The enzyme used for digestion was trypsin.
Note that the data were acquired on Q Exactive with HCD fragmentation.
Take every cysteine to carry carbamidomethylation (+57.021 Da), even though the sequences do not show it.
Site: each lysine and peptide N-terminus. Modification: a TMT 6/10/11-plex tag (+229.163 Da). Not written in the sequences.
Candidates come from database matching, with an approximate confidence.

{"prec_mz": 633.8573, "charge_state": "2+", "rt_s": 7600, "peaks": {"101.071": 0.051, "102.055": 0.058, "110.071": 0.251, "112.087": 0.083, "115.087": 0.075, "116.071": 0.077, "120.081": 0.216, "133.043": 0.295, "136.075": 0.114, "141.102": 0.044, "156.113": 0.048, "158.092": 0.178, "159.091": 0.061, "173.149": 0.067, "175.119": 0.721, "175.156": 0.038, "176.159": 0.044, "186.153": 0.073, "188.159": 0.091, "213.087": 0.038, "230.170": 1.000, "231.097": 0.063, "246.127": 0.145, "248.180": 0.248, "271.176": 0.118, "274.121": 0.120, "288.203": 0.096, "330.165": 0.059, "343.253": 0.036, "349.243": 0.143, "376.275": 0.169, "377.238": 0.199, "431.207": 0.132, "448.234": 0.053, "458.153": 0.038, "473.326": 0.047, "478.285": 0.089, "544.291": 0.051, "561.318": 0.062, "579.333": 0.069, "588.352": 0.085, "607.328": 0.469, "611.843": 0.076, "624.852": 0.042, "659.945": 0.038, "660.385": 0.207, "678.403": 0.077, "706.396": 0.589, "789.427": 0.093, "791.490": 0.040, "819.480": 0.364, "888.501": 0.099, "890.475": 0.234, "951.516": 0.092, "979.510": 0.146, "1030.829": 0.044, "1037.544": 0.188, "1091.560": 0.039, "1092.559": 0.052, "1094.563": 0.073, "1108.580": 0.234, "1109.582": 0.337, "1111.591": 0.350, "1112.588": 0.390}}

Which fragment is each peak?
175.12 -> y1 +R; 288.20 -> y2 +L; 448.23 -> y3 +C; 561.32 -> y4 +L; 660.39 -> y5 +V; 789.43 -> y6 +E; 890.48 -> y7 +T; 377.24 -> b1 +F; 478.29 -> b2 +T; 607.33 -> b3 +E; 706.40 -> b4 +V; 819.48 -> b5 +L; 979.51 -> b6 +C; 158.09 -> y1-NH3; 271.18 -> y2-NH3; 431.21 -> y3-NH3; 544.29 -> y4-NH3; 349.24 -> a1; 579.33 -> a3; 678.40 -> a4; 791.49 -> a5; 951.52 -> a6; 624.85 -> precursor-H2O²⁺; 213.09 -> internal TE-H2O; 231.10 -> internal TE; 246.13 -> internal LC-CO; 274.12 -> internal LC; 330.17 -> internal TEV; 102.06 -> immonium E; 112.09 -> immonium R-NH3; 120.08 -> immonium F; 133.04 -> immonium C(cam); 230.17 -> whole tag

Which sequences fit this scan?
{"FTEVLCLR": 0.99}

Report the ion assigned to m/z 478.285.
That peak, m/z 478.285, is b2: the first 2 residues (FT), charge 1+.

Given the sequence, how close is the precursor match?
theoretical_mz=633.8575; error=-0.3 ppm.

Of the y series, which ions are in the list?
y1, y2, y3, y4, y5, y6 and y7.

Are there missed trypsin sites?
None.